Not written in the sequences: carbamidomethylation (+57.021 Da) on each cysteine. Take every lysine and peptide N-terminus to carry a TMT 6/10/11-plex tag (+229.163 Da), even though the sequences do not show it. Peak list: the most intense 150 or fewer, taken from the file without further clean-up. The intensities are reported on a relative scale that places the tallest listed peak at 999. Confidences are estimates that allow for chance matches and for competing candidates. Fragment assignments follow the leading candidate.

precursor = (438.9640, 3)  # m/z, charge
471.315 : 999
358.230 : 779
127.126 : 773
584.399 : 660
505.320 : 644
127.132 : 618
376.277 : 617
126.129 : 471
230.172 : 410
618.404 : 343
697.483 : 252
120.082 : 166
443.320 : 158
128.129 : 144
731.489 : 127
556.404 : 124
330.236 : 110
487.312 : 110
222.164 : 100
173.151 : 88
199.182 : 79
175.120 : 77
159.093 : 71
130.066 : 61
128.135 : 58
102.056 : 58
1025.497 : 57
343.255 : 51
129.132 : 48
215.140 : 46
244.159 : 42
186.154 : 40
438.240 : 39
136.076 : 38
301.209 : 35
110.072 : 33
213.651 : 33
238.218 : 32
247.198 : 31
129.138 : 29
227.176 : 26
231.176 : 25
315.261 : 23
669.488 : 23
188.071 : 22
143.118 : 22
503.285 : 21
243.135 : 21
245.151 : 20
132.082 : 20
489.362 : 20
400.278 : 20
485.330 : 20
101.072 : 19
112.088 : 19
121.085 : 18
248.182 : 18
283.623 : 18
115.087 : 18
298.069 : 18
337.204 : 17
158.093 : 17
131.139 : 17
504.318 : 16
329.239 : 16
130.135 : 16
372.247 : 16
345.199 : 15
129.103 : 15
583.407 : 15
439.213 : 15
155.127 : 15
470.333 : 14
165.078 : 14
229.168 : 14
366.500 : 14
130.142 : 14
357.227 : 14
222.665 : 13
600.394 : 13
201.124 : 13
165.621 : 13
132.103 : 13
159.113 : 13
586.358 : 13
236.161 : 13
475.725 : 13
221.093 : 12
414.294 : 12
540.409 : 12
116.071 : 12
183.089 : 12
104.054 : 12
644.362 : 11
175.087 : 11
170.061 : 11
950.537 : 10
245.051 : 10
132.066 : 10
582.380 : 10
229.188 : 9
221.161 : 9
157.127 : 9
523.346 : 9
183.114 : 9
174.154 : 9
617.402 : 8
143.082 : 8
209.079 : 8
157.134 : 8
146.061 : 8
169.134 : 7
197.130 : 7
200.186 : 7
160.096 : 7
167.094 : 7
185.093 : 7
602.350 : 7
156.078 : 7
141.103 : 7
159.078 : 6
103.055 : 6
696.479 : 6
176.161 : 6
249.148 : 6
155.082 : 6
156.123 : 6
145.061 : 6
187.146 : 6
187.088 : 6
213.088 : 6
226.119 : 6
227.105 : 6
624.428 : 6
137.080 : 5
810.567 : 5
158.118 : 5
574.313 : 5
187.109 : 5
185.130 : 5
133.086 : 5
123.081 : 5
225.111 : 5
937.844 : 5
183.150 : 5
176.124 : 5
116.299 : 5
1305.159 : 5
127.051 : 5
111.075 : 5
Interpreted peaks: 101.07 = immonium Q, 102.06 = immonium E, 126.13 = reporter, 127.13 = reporter, 127.13 = reporter, 128.13 = reporter, 128.14 = reporter, 129.13 = reporter, 129.14 = reporter, 130.14 = reporter, 130.14 = reporter, 131.14 = reporter, 199.18 = internal II-CO, 200.19 = internal II-CO M+1, 215.14 = internal LE-CO, 227.18 = internal II, 230.17 = cleaved tag, 231.18 = cleaved tag M+1, 243.14 = internal LE, 244.16 = y_2-H2O++, 330.24 = a_1, 358.23 = b_1, 376.28 = y_1, 443.32 = a_2, 471.32 = b_2, 487.31 = y_2-H2O, 505.32 = y_2, 556.40 = a_3, 584.40 = b_3, 600.39 = y_3-H2O, 618.40 = y_3, 669.49 = a_4, 697.48 = b_4, 731.49 = y_4, 810.57 = b_5
Best match: QIILLEK, very high
Formula: C56[13C]8H113N11[15N]2O15 | Calculated mass: 1313.8688 Da | Mass error: +1.0 ppm | Share of listed intensity explained: 79% | Observed mass: 1313.870 Da | Order not shown by the fragments: none

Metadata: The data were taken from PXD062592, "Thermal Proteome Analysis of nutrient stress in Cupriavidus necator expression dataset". Material from Cupriavidus necator H16 was analysed. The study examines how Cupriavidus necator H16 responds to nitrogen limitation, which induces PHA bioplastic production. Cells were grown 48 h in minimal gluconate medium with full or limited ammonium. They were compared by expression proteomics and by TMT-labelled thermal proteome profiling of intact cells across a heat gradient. Sample details: strain: H16; material: cells. Digestion was done with trypsin. Data acquired on Q Exactive. Peaks come from MaxQuant's processed lists, in which most multiply charged fragments are given as 1+.